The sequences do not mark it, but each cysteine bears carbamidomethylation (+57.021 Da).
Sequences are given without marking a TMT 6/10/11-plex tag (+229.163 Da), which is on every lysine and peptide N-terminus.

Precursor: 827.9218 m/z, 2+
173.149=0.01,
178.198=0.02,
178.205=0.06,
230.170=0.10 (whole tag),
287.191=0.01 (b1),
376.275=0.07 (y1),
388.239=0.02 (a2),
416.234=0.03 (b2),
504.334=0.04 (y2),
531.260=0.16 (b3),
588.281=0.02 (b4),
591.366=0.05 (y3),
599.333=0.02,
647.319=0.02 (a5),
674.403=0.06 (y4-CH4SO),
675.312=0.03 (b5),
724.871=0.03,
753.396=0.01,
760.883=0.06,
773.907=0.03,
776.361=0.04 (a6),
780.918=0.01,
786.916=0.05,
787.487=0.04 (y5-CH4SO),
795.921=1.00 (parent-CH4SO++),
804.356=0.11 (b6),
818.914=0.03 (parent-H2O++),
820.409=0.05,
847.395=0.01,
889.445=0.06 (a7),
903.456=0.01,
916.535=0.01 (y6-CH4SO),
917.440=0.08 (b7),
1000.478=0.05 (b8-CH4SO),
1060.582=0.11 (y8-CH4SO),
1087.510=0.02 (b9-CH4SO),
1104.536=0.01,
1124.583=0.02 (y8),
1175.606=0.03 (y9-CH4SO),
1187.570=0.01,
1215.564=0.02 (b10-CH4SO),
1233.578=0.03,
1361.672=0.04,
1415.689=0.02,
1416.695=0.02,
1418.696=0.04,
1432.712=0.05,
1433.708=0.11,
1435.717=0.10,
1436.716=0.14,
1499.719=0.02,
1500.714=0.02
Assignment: GEDGSELM(+15.99)SQK
Probability: 99%
Other candidates: none
Intensity explained: 69%
Cleavages seen: 10 of 10
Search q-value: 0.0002
Protein: Nuclear transcription factor, X-box binding-like 1 (Nfxl1, E9Q8I7)
Measured neutral mass: 1653.829 Da

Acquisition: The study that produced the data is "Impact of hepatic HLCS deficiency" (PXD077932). The sample under study is from Mus musculus. The digesting enzyme was trypsin. Precursors were fragmented using HCD; instrument: Orbitrap Fusion Lumos.